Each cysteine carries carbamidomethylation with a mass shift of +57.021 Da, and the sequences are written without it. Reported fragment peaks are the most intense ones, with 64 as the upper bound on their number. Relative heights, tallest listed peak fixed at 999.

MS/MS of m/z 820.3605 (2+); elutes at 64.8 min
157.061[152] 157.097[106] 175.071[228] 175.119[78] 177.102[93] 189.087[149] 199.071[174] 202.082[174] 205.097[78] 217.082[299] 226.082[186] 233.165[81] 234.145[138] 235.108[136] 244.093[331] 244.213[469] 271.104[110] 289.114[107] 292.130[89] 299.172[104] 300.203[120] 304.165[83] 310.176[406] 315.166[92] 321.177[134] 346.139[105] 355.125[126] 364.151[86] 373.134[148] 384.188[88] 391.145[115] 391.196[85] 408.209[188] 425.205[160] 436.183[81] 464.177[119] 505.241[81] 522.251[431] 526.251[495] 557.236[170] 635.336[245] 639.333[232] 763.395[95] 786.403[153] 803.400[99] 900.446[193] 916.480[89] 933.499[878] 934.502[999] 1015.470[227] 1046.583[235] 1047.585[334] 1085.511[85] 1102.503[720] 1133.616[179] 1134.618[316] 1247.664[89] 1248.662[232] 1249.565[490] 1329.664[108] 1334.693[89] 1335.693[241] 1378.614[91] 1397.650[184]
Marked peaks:
310.176 y2+ +YK
425.205 y3+ +D
526.251 y4+ +T
639.333 y5+ +I
786.403 y6+ +F
900.446 y7+ +N
1015.470 y8+ +D
1102.503 y9+ +S
1249.565 y10+ +F
1378.614 y11+ +E
175.071 b2+ +SS
391.145 b4+ +SE
157.061 b2-H2O+
244.093 b3-H2O+
373.134 b4-H2O+
346.139 internal SEF-H2O
364.151 internal SEF
464.177 internal FSDN
Candidate sequences:
- SSSEFSDNFITDYK: 0.99
Chemical formula: C72H102N16O28
Share of listed intensity explained: 34%
Cleavages seen: 11 of 13
Protein's organism: Entamoeba histolytica
Neutral mass: 1638.706 Da
Another precursor seems to contribute: VGFSNSIIGQINSSSK/2 at m/z 819.43, with b2+ 157.097, y2+ 234.145, b3+ 304.165, y3+ 321.177, b4+ 391.196, y4+ 408.209, b5+ 505.241, y5+ 522.251, y6+ 635.336, y7+ 763.395, y9+ 933.499, y10+ 1046.583, y11+ 1133.616, y12+ 1247.664, y13+ 1334.693

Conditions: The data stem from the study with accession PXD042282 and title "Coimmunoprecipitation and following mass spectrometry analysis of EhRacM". In terms of species, the sample is from Entamoeba histolytica HM-1:IMSS. Conditions of this sample: strain: HM-1:IMSS; material: trophozoites; genotype: empty vector (pEhEx-HA mock); treatment: DSP crosslinking; medium: BIS medium; extract: anti-HA co-immunoprecipitation eluate. The proteins had been digested by trypsin. Data were collected on Orbitrap Fusion Lumos.